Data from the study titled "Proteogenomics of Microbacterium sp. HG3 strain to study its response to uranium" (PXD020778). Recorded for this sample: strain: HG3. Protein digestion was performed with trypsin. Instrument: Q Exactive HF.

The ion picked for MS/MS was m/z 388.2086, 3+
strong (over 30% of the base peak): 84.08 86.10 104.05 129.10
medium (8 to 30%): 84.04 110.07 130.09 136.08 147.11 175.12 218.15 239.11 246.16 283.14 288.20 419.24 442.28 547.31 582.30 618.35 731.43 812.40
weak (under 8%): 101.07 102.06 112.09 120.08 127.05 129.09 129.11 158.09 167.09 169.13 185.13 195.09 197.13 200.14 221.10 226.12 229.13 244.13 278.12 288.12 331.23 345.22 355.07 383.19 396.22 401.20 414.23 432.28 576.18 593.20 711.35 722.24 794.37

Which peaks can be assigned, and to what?
y1 147.11
y2 218.15
y3 331.23
y4 432.28
y5 547.31
y6 618.35
y7 731.43
y1-H2O 129.10
y1-NH3 130.09
y2-H2O 200.14
LA internal 185.13
DK internal 244.13
ADT internal 288.12
LADT internal 401.20
GDKL internal 414.23
Imm-K-NH3 84.08
Imm-L/I 86.10
Imm-M 104.05

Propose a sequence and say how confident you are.
MGDKLADTIAK
Conf.: 99%